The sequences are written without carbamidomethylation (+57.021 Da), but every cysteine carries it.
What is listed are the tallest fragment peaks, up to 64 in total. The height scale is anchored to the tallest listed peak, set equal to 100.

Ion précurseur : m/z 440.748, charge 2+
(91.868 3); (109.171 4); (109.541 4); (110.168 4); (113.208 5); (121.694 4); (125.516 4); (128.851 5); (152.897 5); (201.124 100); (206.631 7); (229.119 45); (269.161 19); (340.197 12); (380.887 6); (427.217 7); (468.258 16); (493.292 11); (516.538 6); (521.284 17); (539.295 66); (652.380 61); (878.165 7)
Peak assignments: y2 +HL 269.161; y3 +A 340.197; y4 +Q 468.258; y5 +A 539.295; y6 +L 652.380; b2 +DL 229.119; a2 201.124
Peptide call: DLLAQAHL - firm
Modifications: none | Formula: C39H65N11O12 | Monoisotopic mass: 879.4814 Da | Backbone bonds with an ion: 5 of 7 | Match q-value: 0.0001 | Source protein: Putative ABC transporter-binding protein (FEAC_27220, A0A0D8FQH5) | Species: Ferrimicrobium acidiphilum | Peptide ends: one end was not made by the enzyme | Stretches of unproven order: D1-L2, H7-L8

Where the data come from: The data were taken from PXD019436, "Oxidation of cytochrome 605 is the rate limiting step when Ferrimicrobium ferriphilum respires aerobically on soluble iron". Biological source: Ferrimicrobium acidiphilum DSM 19497. Enzyme used for proteolysis: trypsin. Data were collected with HCD fragmentation on Orbitrap Fusion.